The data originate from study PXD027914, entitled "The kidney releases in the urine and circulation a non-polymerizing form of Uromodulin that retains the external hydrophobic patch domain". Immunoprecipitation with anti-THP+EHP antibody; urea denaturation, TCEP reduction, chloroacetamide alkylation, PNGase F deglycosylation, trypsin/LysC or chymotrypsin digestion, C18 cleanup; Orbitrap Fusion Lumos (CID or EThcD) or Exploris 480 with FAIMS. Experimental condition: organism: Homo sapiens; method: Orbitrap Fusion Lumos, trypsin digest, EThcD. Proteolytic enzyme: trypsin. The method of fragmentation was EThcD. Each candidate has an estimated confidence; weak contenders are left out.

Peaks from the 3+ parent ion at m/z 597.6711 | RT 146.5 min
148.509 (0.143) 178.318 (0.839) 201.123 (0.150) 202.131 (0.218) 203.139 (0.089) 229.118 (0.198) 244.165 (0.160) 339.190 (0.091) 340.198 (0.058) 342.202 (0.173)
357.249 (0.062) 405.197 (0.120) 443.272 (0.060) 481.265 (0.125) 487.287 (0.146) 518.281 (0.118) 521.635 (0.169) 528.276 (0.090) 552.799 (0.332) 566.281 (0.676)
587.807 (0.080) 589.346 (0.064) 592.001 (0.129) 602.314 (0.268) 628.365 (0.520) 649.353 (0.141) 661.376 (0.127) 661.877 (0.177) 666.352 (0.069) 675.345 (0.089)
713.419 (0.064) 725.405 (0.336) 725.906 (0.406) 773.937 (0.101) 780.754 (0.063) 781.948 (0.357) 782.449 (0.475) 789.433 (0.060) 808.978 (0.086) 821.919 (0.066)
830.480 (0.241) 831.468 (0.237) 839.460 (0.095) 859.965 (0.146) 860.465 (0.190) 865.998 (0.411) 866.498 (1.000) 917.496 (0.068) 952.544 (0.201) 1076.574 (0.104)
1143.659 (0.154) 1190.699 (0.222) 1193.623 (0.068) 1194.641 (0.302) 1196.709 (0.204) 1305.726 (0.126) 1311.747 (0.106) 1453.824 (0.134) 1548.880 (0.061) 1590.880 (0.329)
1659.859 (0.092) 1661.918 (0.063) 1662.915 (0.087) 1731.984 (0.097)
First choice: DLLQDTLTILAPAAHAK
Confidence in the match: likely
Lower-ranked matches: DLIQDTLTILAPAAHAK, long shot
Fragment annotation, taking the likeliest candidate: 201.123 a2; 202.131 z2; 203.139 z2+H; 229.118 b2; 339.190 z3; 340.198 z3+H; 342.202 b3; 481.265 z5; 487.287 c4; 521.635 y15+++; 592.001 prec-NH3+++; 602.314 c5; 649.353 z7; 661.376 y13++; 661.877 y13++ M+1; 725.405 y14++; 725.906 y14++ M+1; 773.937 z15++; 781.948 y15++; 782.449 y15++ M+1; 830.480 z16++; 831.468 c16++; 917.496 c8; 1143.659 c10; 1190.699 z12; 1305.726 z13; 1311.747 c12; 1453.824 c14; 1590.880 c15; 1661.918 c16; 1662.915 c16 M+1